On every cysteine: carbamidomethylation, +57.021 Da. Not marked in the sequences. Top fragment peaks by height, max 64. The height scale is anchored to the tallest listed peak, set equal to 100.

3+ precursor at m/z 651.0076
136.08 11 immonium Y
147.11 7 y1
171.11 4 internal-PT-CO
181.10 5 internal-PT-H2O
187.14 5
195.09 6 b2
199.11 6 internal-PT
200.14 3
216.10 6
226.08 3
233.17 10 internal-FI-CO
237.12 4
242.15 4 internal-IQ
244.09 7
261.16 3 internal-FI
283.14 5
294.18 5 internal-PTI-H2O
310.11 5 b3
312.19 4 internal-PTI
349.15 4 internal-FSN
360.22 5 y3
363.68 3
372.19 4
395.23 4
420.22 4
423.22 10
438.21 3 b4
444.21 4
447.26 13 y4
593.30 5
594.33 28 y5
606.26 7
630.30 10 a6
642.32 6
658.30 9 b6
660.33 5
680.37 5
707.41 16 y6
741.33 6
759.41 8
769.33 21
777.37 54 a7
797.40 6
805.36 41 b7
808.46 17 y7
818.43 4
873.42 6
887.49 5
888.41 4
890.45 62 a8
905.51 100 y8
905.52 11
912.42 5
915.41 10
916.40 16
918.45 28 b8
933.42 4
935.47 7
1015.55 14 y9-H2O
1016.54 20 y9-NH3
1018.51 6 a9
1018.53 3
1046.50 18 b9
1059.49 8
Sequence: HGDKGYFIQPTIFSNVK (99%)
Molecular formula: C91H135N23O25; Precursor error: +0.5 ppm; Matched intensity: 71%; Source protein: Aldehyde dehydrogenase (BJF96_g7982, A0A2J8BVM0); Precursor neutral mass: 1950.001 Da; Residues whose order the peaks leave open: H1-G2, G5-Y6, N15-V16

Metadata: The biological source of the sample is Verticillium dahliae JR2. Recorded for this sample: strain: JR2; material: mycelium; medium: simulated xylem medium; time: 2 days; extract: GFP pull-down eluate. Peptides were generated by digestion with trypsin. The instrument was Q Exactive HF. Multiply charged fragments may be listed at their singly charged m/z, since the data were charge-deconvoluted.